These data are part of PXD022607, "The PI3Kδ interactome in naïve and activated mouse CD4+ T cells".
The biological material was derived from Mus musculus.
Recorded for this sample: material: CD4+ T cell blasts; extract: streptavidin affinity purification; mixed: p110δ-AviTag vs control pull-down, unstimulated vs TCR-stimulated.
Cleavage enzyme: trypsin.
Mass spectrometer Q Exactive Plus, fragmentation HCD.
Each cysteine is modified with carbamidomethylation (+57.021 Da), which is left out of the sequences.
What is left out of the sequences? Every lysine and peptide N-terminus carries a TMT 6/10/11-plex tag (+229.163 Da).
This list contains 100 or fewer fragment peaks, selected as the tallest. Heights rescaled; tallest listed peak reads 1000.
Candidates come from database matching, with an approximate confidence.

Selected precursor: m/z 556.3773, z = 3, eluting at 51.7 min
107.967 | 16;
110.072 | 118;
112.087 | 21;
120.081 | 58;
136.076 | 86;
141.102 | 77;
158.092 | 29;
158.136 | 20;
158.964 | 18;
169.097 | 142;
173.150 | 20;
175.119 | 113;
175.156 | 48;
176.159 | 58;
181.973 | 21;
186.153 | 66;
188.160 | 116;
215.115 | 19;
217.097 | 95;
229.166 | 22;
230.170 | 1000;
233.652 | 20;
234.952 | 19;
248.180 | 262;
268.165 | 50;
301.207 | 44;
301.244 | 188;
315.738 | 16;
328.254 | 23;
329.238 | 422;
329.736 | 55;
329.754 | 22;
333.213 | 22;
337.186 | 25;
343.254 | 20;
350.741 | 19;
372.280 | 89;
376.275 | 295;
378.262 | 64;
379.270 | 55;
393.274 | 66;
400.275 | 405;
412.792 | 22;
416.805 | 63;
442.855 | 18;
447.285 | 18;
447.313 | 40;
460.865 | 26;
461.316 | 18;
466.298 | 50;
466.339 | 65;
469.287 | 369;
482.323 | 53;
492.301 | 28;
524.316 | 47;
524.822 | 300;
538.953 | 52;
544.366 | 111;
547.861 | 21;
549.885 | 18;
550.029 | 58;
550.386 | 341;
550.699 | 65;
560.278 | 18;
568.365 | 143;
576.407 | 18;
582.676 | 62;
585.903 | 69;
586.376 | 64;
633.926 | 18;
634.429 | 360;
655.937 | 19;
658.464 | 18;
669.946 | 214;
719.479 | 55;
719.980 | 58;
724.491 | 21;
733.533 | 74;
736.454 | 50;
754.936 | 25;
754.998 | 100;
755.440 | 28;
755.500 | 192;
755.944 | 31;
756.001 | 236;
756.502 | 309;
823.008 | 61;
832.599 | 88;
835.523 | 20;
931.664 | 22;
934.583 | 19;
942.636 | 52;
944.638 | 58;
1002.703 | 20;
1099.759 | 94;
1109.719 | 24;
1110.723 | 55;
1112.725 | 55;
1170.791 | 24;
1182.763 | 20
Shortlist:
1. VAPAPAVVKK, confident, 99%
PTMs: only the fixed ones
Monoisotopic mass: 1666.1114 Da
Bond coverage: 9 of 9
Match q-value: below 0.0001
Protein match: Large ribosomal subunit protein eL8 (Rpl7a, P12970)
Protein's organism: Mus musculus
Observed mass: 1666.110 Da
Stretches of unproven order: none
Fragment assignments:
230.170  cleaved tag
329.238  b1
400.275  b2
634.429  y8^2+
550.386  y6^2+
376.275  y1
669.946  y9^2+
301.244  a1
568.365  b4
1099.759  y6
372.280  a2
832.599  y3
733.533  y2
585.903  y7^2+
466.339  y4^2+
550.699  prec-NH3^3+
416.805  y3^2+
268.165  int(PAV)
736.454  b6
337.186  int(APAP)
1170.791  y7
931.664  y4
724.491  int(PAVVK)
1002.703  y5
835.523  b7
934.583  b8